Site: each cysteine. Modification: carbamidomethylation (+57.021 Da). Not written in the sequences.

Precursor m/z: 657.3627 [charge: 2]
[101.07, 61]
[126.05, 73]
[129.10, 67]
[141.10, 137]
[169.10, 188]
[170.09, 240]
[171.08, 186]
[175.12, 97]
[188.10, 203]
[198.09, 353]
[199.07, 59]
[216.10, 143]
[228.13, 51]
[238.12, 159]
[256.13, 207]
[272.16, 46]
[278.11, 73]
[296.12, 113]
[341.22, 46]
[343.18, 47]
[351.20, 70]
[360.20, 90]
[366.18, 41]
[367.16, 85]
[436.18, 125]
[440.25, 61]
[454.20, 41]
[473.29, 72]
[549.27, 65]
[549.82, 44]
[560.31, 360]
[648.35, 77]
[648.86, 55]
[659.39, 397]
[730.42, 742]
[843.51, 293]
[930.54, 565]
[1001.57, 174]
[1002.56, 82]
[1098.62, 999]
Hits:
  QSPASLAVSLGQR (prob. 0.99)
Mods: none; Calculated monoisotopic mass: 1312.7099 Da; Error: +0.7 ppm; Bond coverage: 10 of 12; Measured neutral mass: 1312.711 Da; Cleavage: one end was not made by the enzyme
Identified fragments:
ion	m/z
a1	101.07
internal PA-CO	141.10
internal PA	169.10
y1	175.12
a2	188.10
b2-H2O	198.09
b2-NH3	199.07
b2	216.10
internal SPA-H2O	238.12
internal SPA	256.13
b3-NH3	296.12
y3-NH3	343.18
y3	360.20
b4-H2O	366.18
b4-NH3	367.16
internal PASLA	440.25
b5-NH3	454.20
y4	473.29
y11²⁺	549.82
y5	560.31
precursor-H2O²⁺	648.35
y6	659.39
y7	730.42
y8	843.51
y9	930.54
y10	1001.57
y11	1098.62

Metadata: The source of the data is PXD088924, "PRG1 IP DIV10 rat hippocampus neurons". Organism of origin: Rattus norvegicus. The sample: material: primary hippocampal neurons, immunoprecipitate; time: 10 days in vitro. Proteolysis: trypsin. Acquired on Q Exactive HF-X. Peaks come from MaxQuant's processed lists, in which most multiply charged fragments are given as 1+.